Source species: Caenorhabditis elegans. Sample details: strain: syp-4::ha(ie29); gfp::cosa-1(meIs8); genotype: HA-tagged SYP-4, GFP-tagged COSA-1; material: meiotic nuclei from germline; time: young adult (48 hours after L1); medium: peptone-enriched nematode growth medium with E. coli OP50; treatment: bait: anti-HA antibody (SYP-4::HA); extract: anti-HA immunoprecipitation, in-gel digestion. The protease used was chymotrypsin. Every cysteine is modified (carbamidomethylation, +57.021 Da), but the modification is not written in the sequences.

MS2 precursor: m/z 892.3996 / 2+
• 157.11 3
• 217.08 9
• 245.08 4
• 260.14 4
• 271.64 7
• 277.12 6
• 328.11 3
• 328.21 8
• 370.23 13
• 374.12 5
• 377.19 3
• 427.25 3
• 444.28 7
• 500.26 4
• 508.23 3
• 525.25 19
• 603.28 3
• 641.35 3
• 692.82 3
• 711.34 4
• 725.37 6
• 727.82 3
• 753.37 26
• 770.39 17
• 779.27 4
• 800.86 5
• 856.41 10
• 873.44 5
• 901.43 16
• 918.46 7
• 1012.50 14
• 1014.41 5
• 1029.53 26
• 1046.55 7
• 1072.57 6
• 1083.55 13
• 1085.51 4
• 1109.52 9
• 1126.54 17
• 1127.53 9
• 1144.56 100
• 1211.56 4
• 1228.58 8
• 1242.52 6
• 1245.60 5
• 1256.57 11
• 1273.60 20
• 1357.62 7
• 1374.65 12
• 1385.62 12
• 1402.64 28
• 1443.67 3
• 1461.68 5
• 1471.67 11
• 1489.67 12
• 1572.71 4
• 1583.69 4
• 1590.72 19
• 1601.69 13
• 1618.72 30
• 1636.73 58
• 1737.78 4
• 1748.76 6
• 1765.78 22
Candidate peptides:
  RGRGDVEMKDEESEF (99%)
Molecular formula: C72H114N22O29S | Theoretical neutral mass: 1782.7843 Da | Mass error: +0.2 ppm | Bonds covered: 12 of 14 | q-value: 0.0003 | Source protein: WD_REPEATS_REGION domain-containing protein (pwp-1, Q9NAQ2) | Location: 65-79 | Protein's organism: Caenorhabditis elegans | Neutral mass: 1782.785 Da | Residues whose order the peaks leave open: R1-R3
Assignments: 217.08 -> internal-ES | 245.08 -> internal-DE | 260.14 -> internal-MK | 277.12 -> y(2)-H2O | 370.23 -> b(3) | 374.12 -> internal-DEE | 377.19 -> b(7)-NH3^2 | 427.25 -> b(4) | 525.25 -> b(5)-NH3 | 641.35 -> b(6) | 692.82 -> b(12)-H2O^2 | 753.37 -> b(7)-NH3 | 770.39 -> b(7) | 800.86 -> b(14)-H2O^2 | 873.44 -> a(8) | 901.43 -> b(8) | 1012.50 -> b(9)-NH3 | 1014.41 -> y(8) | 1029.53 -> b(9) | 1126.54 -> b(10)-H2O | 1127.53 -> b(10)-NH3 | 1144.56 -> b(10) | 1242.52 -> y(10) | 1245.60 -> a(11) | 1256.57 -> b(11)-NH3 | 1273.60 -> b(11) | 1374.65 -> a(12) | 1385.62 -> b(12)-NH3 | 1402.64 -> b(12) | 1461.68 -> a(13) | 1471.67 -> b(13)-H2O | 1489.67 -> b(13) | 1590.72 -> a(14) | 1601.69 -> b(14)-NH3 | 1618.72 -> b(14)